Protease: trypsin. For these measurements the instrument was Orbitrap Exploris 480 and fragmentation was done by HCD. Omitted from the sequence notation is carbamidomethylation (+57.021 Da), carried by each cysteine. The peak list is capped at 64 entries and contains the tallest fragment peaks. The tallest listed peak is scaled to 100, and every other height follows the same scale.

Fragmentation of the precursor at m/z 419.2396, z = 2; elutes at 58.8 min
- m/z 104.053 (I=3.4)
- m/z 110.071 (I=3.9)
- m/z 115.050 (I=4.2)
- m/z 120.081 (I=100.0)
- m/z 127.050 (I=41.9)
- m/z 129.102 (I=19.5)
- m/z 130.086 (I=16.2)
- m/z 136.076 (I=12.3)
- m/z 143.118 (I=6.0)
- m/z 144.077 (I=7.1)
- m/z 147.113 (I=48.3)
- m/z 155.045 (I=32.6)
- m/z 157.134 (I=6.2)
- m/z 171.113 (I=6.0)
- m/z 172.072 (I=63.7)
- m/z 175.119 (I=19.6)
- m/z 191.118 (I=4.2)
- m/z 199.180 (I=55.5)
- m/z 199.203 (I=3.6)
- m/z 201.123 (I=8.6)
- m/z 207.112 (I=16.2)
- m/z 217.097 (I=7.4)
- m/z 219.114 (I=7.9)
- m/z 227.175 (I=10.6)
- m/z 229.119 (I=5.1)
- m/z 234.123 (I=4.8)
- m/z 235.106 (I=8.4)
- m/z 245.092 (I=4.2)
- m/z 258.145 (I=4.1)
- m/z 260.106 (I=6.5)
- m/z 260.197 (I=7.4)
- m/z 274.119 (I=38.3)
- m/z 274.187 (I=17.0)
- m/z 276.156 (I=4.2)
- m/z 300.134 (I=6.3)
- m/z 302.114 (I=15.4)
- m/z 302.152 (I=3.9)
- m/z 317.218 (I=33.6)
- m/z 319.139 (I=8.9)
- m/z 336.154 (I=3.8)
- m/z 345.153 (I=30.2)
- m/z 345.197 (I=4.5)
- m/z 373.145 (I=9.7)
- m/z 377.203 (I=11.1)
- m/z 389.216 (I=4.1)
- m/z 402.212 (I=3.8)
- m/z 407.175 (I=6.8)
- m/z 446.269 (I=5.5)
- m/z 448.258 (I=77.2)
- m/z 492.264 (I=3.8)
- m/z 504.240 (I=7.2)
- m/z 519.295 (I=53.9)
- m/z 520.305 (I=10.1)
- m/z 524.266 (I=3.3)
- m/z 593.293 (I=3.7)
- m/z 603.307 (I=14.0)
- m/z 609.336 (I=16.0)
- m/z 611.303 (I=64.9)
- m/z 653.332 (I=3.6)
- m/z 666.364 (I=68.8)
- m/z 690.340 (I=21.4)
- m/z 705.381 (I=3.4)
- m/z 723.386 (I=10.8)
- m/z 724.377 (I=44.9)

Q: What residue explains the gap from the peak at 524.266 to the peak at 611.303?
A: Spacing 87.037 -> serine (S), residue mass 87.032.

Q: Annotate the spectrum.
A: y1+ +K at 147.113 | y2+ +E at 276.156 | y3+ +T at 377.203 | y4+ +F at 524.266 | y5+ +S at 611.303 | b2+ +II at 227.175 | y1-H2O+ at 129.102 | y1-NH3+ at 130.086 | y2-H2O+ at 258.145 | y5-H2O+ at 593.293 | a2+ at 199.180 | int(SFT) at 336.154 | imm F at 120.081

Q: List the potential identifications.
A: IISFTEK
Posterior probability: 0.98
Probable second peptide in the scan: GNFAMGIK/2 at m/z 419.22, with b2+ at 172.072 | y2+ at 260.197 | y3+ at 317.218 | b3+ at 319.139 | y4+ at 448.258 | y5+ at 519.295 | y6+ at 666.364